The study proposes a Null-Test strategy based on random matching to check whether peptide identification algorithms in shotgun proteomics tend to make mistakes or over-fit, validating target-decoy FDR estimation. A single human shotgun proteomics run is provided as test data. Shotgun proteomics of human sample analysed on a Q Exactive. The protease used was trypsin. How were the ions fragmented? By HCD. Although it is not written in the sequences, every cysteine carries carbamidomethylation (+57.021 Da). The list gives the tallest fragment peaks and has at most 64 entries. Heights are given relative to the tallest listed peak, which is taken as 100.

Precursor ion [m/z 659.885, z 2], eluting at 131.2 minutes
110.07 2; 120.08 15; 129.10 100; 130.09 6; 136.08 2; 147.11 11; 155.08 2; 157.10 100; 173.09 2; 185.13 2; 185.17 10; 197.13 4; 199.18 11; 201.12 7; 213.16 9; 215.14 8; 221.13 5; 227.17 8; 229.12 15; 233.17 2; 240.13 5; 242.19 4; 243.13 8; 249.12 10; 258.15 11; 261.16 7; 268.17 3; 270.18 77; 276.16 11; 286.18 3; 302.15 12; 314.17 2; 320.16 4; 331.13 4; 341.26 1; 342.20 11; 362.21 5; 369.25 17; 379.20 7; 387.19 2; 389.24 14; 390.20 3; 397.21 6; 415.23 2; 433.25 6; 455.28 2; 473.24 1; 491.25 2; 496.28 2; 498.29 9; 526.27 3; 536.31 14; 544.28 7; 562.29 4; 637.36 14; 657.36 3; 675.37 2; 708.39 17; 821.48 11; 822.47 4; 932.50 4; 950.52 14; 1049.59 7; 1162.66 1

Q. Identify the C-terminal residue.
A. K (lysine).

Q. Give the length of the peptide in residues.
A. Peptide length = 11 residues.

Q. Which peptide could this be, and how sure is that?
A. {"(+43.01)-ILVELATFLEK": 0.99}

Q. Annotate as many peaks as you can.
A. 120.08: imm. F, 129.10: a1, 130.09: y1-NH3, 147.11: y1, 155.08: int. AT-H2O, 157.10: b1, 173.09: int. AT, 185.13: int. LA, 185.17: int. LV-CO, 201.12: int. VE-CO, 213.16: int. LV, 215.14: int. EL-CO, 221.13: int. TF-CO, 229.12: int. VE, 233.17: int. FL-CO, 242.19: a2, 243.13: int. EL, 249.12: int. TF, 258.15: y2-H2O, 261.16: int. FL, 268.17: int. LAT-H2O, 270.18: b2, 276.16: y2, 286.18: int. LAT, 302.15: int. ATF-H2O, 314.17: int. ELA, 320.16: int. ATF, 341.26: a3, 342.20: int. LVE, 362.21: int. TFL, 369.25: b3, 389.24: y3, 390.20: int. FLE, 433.25: int. LATF, 455.28: int. LVEL, 491.25: int. TFLE, 498.29: b4, 536.31: y4, 637.36: y5, 708.39: y6, 821.48: y7, 932.50: y8-H2O, 950.52: y8, 1049.59: y9

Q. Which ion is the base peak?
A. m/z 129.10 corresponds to a1, i.e. the first residue (I), charge 1+, minus CO.